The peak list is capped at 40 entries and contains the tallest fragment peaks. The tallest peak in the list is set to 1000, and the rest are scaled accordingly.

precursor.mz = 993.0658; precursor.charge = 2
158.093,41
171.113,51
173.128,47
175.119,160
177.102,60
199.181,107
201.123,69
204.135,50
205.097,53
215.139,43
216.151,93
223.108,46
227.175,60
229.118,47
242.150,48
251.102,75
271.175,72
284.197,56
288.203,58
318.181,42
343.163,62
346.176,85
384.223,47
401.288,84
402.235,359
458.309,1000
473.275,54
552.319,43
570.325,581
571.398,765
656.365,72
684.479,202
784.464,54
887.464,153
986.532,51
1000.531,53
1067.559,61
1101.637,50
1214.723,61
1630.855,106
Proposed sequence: LLKPFTWIVPGVLMGGEK
Assignment confidence: about even, 60%
Precursor neutral mass: 1984.117 Da
Peak labels:
158.093,41 ?
171.113,51 ?
173.128,47 ?
175.119,160 ?
177.102,60 ?
199.181,107 a2
201.123,69 ?
204.135,50 ?
205.097,53 ?
215.139,43 ?
216.151,93 ?
223.108,46 ?
227.175,60 b2
229.118,47 ?
242.150,48 ?
251.102,75 ?
271.175,72 ?
284.197,56 ?
288.203,58 ?
318.181,42 ?
343.163,62 ?
346.176,85 ?
384.223,47 ?
401.288,84 ?
402.235,359 ?
458.309,1000 ?
473.275,54 ?
552.319,43 ?
570.325,581 ?
571.398,765 ?
656.365,72 ?
684.479,202 ?
784.464,54 ?
887.464,153 y9
986.532,51 y10
1000.531,53 ?
1067.559,61 ?
1101.637,50 ?
1214.723,61 ?
1630.855,106 y15

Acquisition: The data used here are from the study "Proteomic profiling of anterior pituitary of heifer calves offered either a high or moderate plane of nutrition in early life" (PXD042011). Origin (species): Bos taurus. The enzyme used for digestion was trypsin. Instrument = Q Exactive HF; fragmentation = HCD.